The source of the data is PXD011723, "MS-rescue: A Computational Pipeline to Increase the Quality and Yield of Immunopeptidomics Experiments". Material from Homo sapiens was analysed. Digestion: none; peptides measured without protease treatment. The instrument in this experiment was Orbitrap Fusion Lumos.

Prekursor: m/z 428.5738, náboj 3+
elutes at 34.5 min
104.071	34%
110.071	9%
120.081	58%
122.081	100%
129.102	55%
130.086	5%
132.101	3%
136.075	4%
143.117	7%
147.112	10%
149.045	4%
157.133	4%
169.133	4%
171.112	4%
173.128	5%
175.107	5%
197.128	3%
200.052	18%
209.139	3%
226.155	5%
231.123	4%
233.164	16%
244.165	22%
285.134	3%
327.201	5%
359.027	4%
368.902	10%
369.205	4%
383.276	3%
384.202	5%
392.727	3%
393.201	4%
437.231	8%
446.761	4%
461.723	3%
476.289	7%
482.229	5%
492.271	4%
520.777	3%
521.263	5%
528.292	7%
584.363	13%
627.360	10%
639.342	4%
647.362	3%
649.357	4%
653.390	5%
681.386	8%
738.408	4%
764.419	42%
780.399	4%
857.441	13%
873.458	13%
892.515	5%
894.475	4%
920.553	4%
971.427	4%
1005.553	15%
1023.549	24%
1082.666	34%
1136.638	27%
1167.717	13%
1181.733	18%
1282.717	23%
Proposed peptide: FLMKHVFHPK (confidence 99%)
Monoisotopic mass: 1282.7009 Da
Backbone bonds with an ion: 8 of 9
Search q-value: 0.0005
Residues whose order the peaks leave open: F7-H8
Marked peaks:
m/z 147.112: y(1)
m/z 244.165: y(2)
m/z 528.292: y(4)
m/z 627.360: y(5)
m/z 764.419: y(6)
m/z 892.515: y(7)
m/z 446.761: y(7)²⁺
m/z 1023.549: y(8)
m/z 1136.638: y(9)
m/z 520.777: b(8)²⁺
m/z 129.102: y(1)-H2O
m/z 130.086: y(1)-NH3
m/z 226.155: y(2)-H2O
m/z 639.342: b(5)-H2O
m/z 738.408: b(6)-H2O
m/z 233.164: a(2)
m/z 384.202: int. HVF
m/z 521.263: int. HVFH
m/z 110.071: Imm-H
m/z 120.081: Imm-F